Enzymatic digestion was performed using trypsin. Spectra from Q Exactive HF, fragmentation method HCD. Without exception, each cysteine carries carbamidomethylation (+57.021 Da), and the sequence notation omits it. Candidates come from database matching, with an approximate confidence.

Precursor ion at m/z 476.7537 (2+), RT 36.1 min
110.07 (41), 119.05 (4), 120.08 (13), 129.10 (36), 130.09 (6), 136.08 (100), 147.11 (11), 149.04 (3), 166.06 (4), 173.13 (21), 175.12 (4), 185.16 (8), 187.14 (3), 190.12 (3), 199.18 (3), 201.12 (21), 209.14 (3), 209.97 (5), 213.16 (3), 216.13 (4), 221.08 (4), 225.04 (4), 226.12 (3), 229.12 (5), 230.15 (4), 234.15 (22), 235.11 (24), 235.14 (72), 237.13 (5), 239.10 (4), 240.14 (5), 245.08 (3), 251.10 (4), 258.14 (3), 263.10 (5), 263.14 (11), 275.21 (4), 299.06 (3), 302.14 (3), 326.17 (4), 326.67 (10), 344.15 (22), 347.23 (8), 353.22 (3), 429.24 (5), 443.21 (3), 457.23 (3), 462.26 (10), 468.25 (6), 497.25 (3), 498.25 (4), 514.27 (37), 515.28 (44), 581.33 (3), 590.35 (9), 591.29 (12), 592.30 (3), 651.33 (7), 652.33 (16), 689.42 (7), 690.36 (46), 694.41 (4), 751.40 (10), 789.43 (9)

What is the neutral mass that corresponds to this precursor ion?
Using (m/z − 1.00728) × 2, the mass is 951.493 Da.

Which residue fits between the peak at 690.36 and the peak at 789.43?
The residue matching the gap of 99.07 is valine (V), residue mass 99.07.

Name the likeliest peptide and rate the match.
1. YVVEDISK (prob. 99%)

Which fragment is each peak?
* 147.11 = y1
* 234.15 = y2
* 347.23 = y3
* 462.26 = y4
* 690.36 = y6
* 789.43 = y7
* 263.14 = b2
* 129.10 = y1-H2O
* 130.09 = y1-NH3
* 216.13 = y2-H2O
* 235.14 = a2
* 468.25 = parent-NH3^2
* 173.13 = IS-CO internal
* 201.12 = IS internal
* 229.12 = VE internal
* 245.08 = ED internal
* 344.15 = VED internal
* 443.21 = VVED internal
* 457.23 = VEDI internal
* 136.08 = imm. Y

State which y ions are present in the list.
y1, y2, y3, y4, y6 and y7.